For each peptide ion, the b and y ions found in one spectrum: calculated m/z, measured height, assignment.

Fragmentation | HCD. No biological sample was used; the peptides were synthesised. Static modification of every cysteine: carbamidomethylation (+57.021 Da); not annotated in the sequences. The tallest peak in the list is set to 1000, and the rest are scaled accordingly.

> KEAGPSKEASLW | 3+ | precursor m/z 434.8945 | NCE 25
(205.0972,1000) (y1)
(258.1448,35) (b2)
(318.1812,55) (y2)
(329.1819,105) (b3)
(386.2034,107) (b4)
(405.2133,27) (y3)
(414.2165,65) (b8++)
(449.7351,147) (b9++)
(459.2400,12) (y8++)
(476.2504,17) (y4)
(483.2562,37) (b5)
(487.7507,9) (y9++)
(493.2511,256) (b10++)
(523.2693,30) (y10++)
(549.7931,739) (b11++)
(570.2882,116) (b6)
(698.3832,80) (b7)
(733.3879,14) (y6)
(820.4199,14) (y7)
(827.4258,58) (b8)
(898.4629,74) (b9)
(917.4727,5) (y8)
(985.4949,36) (b10)

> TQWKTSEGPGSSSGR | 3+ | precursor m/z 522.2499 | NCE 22
(175.1190,4) (y1)
(230.1135,279) (b2)
(232.1404,6) (y2)
(247.1219,7) (y5++)
(319.1725,24) (y3)
(324.1590,262) (y7++)
(352.6697,145) (y8++)
(406.2045,68) (y4)
(416.1928,24) (b3)
(417.1910,9) (y9++)
(431.2087,16) (b7++)
(459.7194,36) (b8++)
(460.7070,4) (y10++)
(493.2365,74) (y5)
(508.2458,21) (b9++)
(511.2309,26) (y11++)
(536.7565,25) (b10++)
(544.2878,5) (b4)
(550.2579,106) (y6)
(575.2784,87) (y12++)
(580.2725,21) (b11++)
(623.7886,6) (b12++)
(645.3355,8) (b5)
(647.3107,64) (y7)
(667.3046,6) (b13++)
(668.3180,1000) (y13++)
(704.3322,52) (y8)
(732.3473,28) (y14++)
(833.3748,9) (y9)
(861.4101,48) (b7)
(918.4316,78) (b8)
(920.4068,9) (y10)
(1021.4545,24) (y11)

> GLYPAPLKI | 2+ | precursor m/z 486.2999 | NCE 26
(132.1019,27) (y1)
(171.1128,108) (b2)
(235.6705,4) (y4++)
(260.1969,61) (y2)
(271.1891,4) (y5++)
(319.7154,302) (y6++)
(334.1761,133) (b3)
(373.2809,6) (y3)
(401.2471,405) (y7++)
(420.7525,2) (b8++)
(431.2289,11) (b4)
(470.3337,255) (y4)
(502.2660,8) (b5)
(541.3708,82) (y5)
(638.4236,1000) (y6)
(712.4028,16) (b7)
(801.4869,169) (y7)
(840.4978,5) (b8)

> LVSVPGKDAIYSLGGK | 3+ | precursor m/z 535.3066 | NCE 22
(147.1128,4) (y1)
(204.1343,3) (y2)
(213.1598,273) (b2)
(261.1557,10) (y3)
(300.1918,39) (b3)
(312.6712,26) (y6++)
(369.2133,8) (y7++)
(374.2398,7) (y4)
(398.7318,3) (b8++)
(399.2602,22) (b4)
(434.2504,14) (b9++)
(461.2718,30) (y5)
(490.7924,14) (b10++)
(526.2928,7) (y10++)
(554.8035,7) (y11++)
(572.3240,5) (b11++)
(603.3299,581) (y12++)
(624.3351,91) (y6)
(652.8641,47) (y13++)
(696.3801,1000) (y14++)
(737.4192,14) (y7)
(745.9143,72) (y15++)
(867.4935,29) (b9)
(923.4833,5) (y9)
(980.5775,11) (b10)
(1205.6525,8) (y12)

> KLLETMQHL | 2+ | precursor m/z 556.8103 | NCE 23
(132.1019,15) (y1)
(242.1863,212) (b2)
(269.1608,365) (y2)
(355.2704,137) (b3)
(397.2194,64) (y3)
(422.7335,10) (b7++)
(436.2207,15) (y7++)
(484.3130,113) (b4)
(491.2629,1000) (b8++)
(492.7628,16) (y8++)
(528.2599,115) (y4)
(585.3607,45) (b5)
(629.3076,264) (y5)
(716.4011,71) (b6)
(758.3502,308) (y6)
(844.4597,393) (b7)
(871.4342,858) (y7)
(981.5186,48) (b8)
(984.5182,560) (y8)

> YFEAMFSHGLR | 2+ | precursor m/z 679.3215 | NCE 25
(175.1190,94) (y1)
(288.2030,34) (y2)
(311.1390,693) (b2)
(345.2245,202) (y3)
(358.6956,13) (y6++)
(424.2158,30) (y7++)
(440.1816,399) (b3)
(459.7343,190) (y8++)
(482.2834,193) (y4)
(511.2187,311) (b4)
(524.2557,617) (y9++)
(569.3154,435) (y5)
(597.7899,543) (y10++)
(642.2592,108) (b5)
(716.3839,805) (y6)
(789.3276,48) (b6)
(847.4243,636) (y7)
(876.3597,20) (b7)
(918.4614,747) (y8)
(1013.4186,61) (b8)
(1047.5040,1000) (y9)
(1070.4401,26) (b9)
(1183.5240,63) (b10)
(1194.5724,95) (y10)

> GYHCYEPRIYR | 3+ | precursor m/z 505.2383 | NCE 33
(175.1190,94) (y1)
(221.0921,16) (b2)
(338.1823,18) (y2)
(352.7137,1000) (y5++)
(358.1510,99) (b3)
(417.2350,19) (y6++)
(451.2664,29) (y3)
(498.7667,143) (y7++)
(518.1816,25) (b4)
(578.7820,701) (y8++)
(647.3115,379) (y9++)
(681.2449,17) (b5)
(704.4202,19) (y5)
(810.2875,47) (b6)

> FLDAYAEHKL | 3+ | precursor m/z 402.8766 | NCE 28
(132.1019,59) (y1)
(199.1315,31) (y3++)
(260.1969,351) (y2)
(261.1598,190) (b2)
(263.6528,11) (y4++)
(299.1714,69) (y5++)
(376.1867,197) (b3)
(380.7030,643) (y6++)
(397.2558,568) (y3)
(416.2216,384) (y7++)
(447.2238,72) (b4)
(473.7351,747) (y8++)
(526.2984,319) (y4)
(530.2771,308) (y9++)
(597.3355,1000) (y5)
(610.2871,18) (b5)
(760.3988,647) (y6)
(831.4359,287) (y7)
(946.4629,281) (y8)

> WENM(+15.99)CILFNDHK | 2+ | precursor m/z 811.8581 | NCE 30
(147.1128,199) (y1)
(284.1717,756) (y2)
(316.1292,504) (b2)
(399.1987,102) (y3)
(430.1721,208) (b3)
(513.2416,433) (y4)
(577.2075,81) (b4)
(654.2972,845) (y10++)
(660.3100,991) (y5)
(718.8185,105) (y11++)
(773.3940,1000) (y6)
(886.4781,352) (y7)
(1046.5088,713) (y8)
(1193.5442,149) (y9)
(1307.5872,352) (y10)
(1436.6296,90) (y11)

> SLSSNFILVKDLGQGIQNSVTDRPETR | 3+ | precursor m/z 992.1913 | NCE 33
(175.1190,159) (y1)
(201.1234,362) (b2)
(276.1666,441) (y2)
(288.1554,135) (b3)
(329.6852,375) (y5++)
(437.7225,33) (y7++)
(489.2303,61) (b5)
(502.2620,213) (y4)
(587.7942,33) (y10++)
(636.2988,193) (b6)
(651.8235,61) (y11++)
(658.3631,363) (y5)
(708.3655,28) (y12++)
(736.8762,112) (y13++)
(749.3828,101) (b7)
(773.3900,31) (y6)
(780.4250,48) (b15++)
(829.4163,341) (y15++)
(862.4669,40) (b8)
(885.9583,842) (y16++)
(943.4717,676) (y17++)
(973.5061,38) (y8)
(1007.5192,851) (y18++)
(1057.0535,703) (y19++)
(1113.5955,1000) (y20++)
(1170.1376,555) (y21++)
(1204.6572,67) (b11)
(1243.6718,259) (y22++)
(1300.6932,129) (y23++)
(1344.2092,92) (y24++)
(1350.2036,50) (b25++)
(1387.7252,248) (y25++)

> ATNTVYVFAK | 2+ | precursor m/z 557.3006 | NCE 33
(147.1128,223) (y1)
(173.0921,318) (b2)
(218.1499,271) (y2)
(287.1350,36) (b3)
(365.2183,646) (y3)
(388.1827,67) (b4)
(464.2867,327) (y4)
(627.3501,1000) (y5)
(726.4185,466) (y6)
(827.4662,378) (y7)
(941.5091,383) (y8)
(1042.5568,21) (y9)

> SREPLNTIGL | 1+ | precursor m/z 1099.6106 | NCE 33
(244.1404,182) (b2)
(373.1830,1000) (b3)
(697.3628,252) (b6)
(727.4349,260) (y7)
(798.4105,286) (b7)
(968.5160,490) (b9)

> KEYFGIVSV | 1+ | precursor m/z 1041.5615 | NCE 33
(205.1183,102) (y2)
(258.1448,395) (b2)
(421.2082,389) (b3)
(568.2766,367) (b4)
(625.2980,413) (b5)
(738.3821,1000) (b6)
(837.4505,531) (b7)
(924.4825,182) (b8)